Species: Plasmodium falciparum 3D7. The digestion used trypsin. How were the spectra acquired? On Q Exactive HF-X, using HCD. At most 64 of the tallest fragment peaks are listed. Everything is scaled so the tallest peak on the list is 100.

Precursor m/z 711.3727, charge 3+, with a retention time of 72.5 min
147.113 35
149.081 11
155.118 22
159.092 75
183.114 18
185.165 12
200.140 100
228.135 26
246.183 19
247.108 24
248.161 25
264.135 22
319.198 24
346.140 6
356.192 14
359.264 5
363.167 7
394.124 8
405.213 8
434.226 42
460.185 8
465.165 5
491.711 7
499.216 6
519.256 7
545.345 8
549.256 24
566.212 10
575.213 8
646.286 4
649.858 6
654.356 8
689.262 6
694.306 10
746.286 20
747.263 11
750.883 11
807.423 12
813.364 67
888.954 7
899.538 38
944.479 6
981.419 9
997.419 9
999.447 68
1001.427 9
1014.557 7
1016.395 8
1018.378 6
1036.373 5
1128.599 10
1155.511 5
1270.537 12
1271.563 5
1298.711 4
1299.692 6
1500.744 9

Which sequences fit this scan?
NIQYLSDGLNDPKEWIVK
Conf.: 99%
Other candidates: none

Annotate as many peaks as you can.
147.113 y1; 159.092 immonium W; 200.140 a2; 228.135 b2; 246.183 y2; 356.192 b3; 359.264 y3; 405.213 int(IQY); 519.256 b4; 545.345 y4; 649.858 y11^2+; 654.356 int(PKEWI); 750.883 y13^2+; 807.423 y14^2+; 888.954 y15^2+; 899.538 y7; 944.479 y16-17^2+; 1014.557 y8; 1128.599 y9; 1298.711 y11; 1500.744 y13

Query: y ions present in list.
y1, y2, y3, y4, y7, y8, y9, y11, y13, y14 and y15.

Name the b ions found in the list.
b2, b3 and b4.

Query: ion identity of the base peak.
Assignment for m/z 200.140: a2, i.e. the first 2 residues (NI), charge 1+, minus CO.